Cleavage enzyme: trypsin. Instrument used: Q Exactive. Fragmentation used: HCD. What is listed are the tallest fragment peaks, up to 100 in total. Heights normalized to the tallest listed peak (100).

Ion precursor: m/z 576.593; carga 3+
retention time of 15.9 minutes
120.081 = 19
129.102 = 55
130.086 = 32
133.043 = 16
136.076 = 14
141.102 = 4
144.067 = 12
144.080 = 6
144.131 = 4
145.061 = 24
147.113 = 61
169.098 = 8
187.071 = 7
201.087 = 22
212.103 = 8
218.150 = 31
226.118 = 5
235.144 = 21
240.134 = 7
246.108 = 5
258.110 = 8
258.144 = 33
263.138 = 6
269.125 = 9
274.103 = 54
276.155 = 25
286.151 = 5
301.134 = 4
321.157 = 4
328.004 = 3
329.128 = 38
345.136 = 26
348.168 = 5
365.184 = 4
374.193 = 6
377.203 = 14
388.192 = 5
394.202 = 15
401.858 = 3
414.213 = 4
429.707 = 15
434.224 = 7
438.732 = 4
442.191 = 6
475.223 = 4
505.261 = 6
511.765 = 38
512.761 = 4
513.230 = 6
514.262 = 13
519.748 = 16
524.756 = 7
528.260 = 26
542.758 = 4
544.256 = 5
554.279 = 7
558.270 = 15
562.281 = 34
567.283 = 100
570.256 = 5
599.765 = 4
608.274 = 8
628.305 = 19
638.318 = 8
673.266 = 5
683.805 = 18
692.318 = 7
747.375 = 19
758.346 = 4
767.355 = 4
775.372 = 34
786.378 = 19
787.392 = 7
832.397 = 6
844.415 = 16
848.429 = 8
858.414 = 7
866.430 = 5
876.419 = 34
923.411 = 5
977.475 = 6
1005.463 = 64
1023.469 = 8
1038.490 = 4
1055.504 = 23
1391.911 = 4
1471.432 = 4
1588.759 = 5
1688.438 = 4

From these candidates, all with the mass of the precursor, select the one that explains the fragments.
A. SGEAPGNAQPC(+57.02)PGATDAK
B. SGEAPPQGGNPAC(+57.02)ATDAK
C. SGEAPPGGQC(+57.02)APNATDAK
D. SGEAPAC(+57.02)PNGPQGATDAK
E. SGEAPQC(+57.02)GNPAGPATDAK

D, sequence SGEAPAC(+57.02)PNGPQGATDAK.

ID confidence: 99%
Fragment assignments:
129.102  y1-H2O
130.086  y1-NH3
133.043  immonium C(cam)
145.061  b2
147.113  y1
218.150  y2
240.134  int(APA)
246.108  a3
258.110  int(GEA)
269.125  int(PNG)
274.103  b3
329.128  int(PAC(+57.02))
345.136  b4
394.202  y8++
434.224  y4
442.191  b5
505.261  y5
513.230  b6
519.748  y11-NH3++
528.260  y11++
562.281  y6
599.765  y12-NH3++
608.274  y12++
673.266  b7
683.805  y14-NH3++
692.318  y14++
787.392  y8
844.415  y9
1038.490  y11-NH3
1055.504  y11